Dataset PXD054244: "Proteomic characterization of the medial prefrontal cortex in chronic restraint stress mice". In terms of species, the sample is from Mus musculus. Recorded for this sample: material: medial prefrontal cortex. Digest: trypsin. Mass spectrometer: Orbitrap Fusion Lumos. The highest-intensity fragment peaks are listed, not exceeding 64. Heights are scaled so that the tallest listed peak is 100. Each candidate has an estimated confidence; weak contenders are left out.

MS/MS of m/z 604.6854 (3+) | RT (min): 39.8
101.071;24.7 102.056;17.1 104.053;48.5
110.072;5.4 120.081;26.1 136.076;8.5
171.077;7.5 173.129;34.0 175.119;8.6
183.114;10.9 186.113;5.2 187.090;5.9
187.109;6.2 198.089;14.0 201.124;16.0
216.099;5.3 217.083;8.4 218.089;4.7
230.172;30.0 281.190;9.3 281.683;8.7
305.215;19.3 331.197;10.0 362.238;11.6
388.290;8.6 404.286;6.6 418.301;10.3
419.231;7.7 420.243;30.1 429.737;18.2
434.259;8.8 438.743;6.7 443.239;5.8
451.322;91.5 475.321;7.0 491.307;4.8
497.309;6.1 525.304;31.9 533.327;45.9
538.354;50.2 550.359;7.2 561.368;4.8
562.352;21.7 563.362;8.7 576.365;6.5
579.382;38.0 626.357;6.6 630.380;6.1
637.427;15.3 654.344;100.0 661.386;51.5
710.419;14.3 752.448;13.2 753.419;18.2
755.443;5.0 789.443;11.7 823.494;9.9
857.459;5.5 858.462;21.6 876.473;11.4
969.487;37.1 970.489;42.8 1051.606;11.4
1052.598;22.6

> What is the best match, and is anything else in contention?
(tmtpro)-DIQQSLADVSK(tmtpro)
Estimated probability: 99%

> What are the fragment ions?
- 101.071: imm. Q
- 305.215: whole tag
- 420.243: b(1)
- 451.322: y(1)
- 533.327: b(2)
- 538.354: y(2)
- 637.427: y(3)
- 661.386: b(3)
- 752.448: y(4)
- 789.443: b(4)
- 823.494: y(5)
- 858.462: b(5)-H2O
- 876.473: b(5)

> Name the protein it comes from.
Exocyst complex component 3 (Exoc3, Q6KAR6), residues 84 to 94.